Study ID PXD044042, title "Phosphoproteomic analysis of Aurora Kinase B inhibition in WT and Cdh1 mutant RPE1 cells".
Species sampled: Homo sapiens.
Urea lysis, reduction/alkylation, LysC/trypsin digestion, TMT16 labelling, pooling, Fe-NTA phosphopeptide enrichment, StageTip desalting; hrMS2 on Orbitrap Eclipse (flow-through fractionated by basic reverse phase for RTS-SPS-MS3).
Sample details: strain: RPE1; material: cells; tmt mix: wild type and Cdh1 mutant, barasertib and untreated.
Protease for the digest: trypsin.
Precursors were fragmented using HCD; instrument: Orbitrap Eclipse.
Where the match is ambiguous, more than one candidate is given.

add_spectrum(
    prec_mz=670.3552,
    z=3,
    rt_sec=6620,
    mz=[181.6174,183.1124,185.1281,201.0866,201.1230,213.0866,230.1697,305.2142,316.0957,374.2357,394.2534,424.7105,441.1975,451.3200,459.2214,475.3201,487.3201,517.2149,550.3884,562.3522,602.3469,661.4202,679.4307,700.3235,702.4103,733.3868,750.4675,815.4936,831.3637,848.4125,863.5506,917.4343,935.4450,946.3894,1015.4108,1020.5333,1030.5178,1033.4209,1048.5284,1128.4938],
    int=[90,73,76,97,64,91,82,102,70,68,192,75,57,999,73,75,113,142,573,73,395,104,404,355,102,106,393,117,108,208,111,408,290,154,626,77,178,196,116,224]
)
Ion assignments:
| m/z | ion |
|---|---|
| 451.3200 | y1+ |
| 550.3884 | y2+ |
| 679.4307 | y3+ |
| 750.4675 | y4+ |
| 863.5506 | y5+ |
| 700.3235 | b3+ |
| 831.3637 | b4+ |
| 946.3894 | b5+ |
| 1033.4209 | b6+ |
| 661.4202 | y3-H2O+ |
| 487.3201 | b2-H3PO4+ |
| 602.3469 | b3-H3PO4+ |
| 733.3868 | b4-H3PO4+ |
| 848.4125 | b5-H3PO4+ |
| 935.4450 | b6-H3PO4+ |
| 1015.4108 | b6-H2O+ |
| 1048.5284 | b7-H3PO4+ |
| 1128.4938 | b7-H2O+ |
| 183.1124 | internal SI-H2O |
| 185.1281 | internal IA |
| 201.0866 | internal AE |
| 201.1230 | internal SI |
| 305.2142 | cleaved tag |
Possible identities: {"(tmtpro)-S(ph)LDMDSIIAEVK(tmtpro)": 0.99}
Modifications: a TMTpro tag on the N-terminus, phosphorylation on S1 and a TMTpro tag on K12 | Molecular formula: C72[13C]14H148N15[15N]4O30PS | Monoisotopic mass: 2008.0449 Da | Intensity explained: 75% | Cleavages seen: 9 of 11 | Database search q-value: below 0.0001 | Protein match: Keratin, type II cytoskeletal 8 (KRT8, P05787) | Position in protein: 253-264 | Observed mass: 2008.044 Da